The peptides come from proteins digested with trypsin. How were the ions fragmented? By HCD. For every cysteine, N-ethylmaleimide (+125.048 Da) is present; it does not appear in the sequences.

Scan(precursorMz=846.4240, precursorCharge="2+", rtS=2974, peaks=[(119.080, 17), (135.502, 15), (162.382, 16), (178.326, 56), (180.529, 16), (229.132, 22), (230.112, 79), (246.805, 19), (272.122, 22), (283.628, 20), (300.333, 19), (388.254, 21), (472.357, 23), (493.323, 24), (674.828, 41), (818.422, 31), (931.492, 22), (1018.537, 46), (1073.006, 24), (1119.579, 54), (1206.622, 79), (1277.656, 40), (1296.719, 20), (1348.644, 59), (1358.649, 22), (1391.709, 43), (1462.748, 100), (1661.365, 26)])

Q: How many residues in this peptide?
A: 17 residues in total.

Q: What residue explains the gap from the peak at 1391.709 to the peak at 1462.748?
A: The difference is 71.039, which corresponds to alanine (A), residue mass 71.037.

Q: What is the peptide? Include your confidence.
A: TQAGGASTSLDDSIQIK
Confidence in the match: 0.99

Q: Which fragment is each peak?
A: 1462.748 y15 | 230.112 b2 | 1206.622 y11 | 1119.579 y10 | 1018.537 y9 | 1391.709 y14 | 1277.656 y12 | 818.422 y7 | 931.492 y8 | 388.254 y3

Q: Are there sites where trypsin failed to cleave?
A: Missed cleavages: none.